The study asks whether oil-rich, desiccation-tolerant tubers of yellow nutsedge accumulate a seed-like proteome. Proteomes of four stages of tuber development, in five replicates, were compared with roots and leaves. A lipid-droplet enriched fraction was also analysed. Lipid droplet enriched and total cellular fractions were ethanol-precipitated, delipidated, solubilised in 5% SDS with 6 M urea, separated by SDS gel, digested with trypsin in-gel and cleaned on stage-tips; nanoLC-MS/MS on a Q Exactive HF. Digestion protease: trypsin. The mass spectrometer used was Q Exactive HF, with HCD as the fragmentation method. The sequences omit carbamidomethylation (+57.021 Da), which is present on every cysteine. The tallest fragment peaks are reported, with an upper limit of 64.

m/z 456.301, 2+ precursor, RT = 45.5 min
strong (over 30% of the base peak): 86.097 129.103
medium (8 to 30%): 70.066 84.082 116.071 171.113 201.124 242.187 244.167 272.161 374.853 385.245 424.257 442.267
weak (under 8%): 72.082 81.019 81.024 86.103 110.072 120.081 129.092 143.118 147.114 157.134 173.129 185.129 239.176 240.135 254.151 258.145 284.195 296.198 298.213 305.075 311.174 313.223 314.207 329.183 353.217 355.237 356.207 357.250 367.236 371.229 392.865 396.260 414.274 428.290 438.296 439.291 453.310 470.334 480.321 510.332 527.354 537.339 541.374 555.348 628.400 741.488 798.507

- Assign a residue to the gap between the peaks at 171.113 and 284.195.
  The difference is 113.082, which corresponds to leucine or isoleucine (L/I), residue mass 113.084.

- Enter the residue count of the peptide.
  Residues: 9.

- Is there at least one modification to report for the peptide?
  Negative.

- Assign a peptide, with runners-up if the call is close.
  1. LGLSLALKP (prob. 0.90)
2. GITIVALPK (prob. 0.10)

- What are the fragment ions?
    70.066 P immonium
  84.082 K-NH3 immonium
  86.097 L/I immonium
  116.071 y1+
  143.118 a2+
  157.134 internal LA-CO
  171.113 b2+
  173.129 internal LS-CO
  185.129 internal LA
  201.124 internal LS
  240.135 internal GLS-H2O
  242.187 internal LK
  244.167 y2+
  254.151 internal SLA-H2O
  258.145 internal GLS
  272.161 internal SLA
  284.195 b3+
  296.198 internal LSL-H2O
  298.213 internal LAL
  313.223 internal ALK
  314.207 internal LSL
  353.217 b4-H2O+
  357.250 y3+
  371.229 b4+
  385.245 internal LSLA
  428.290 y4+
  527.354 a6+
  537.339 b6-H2O+
  541.374 y5+
  555.348 b6+
  628.400 y6+
  741.488 y7+
  798.507 y8+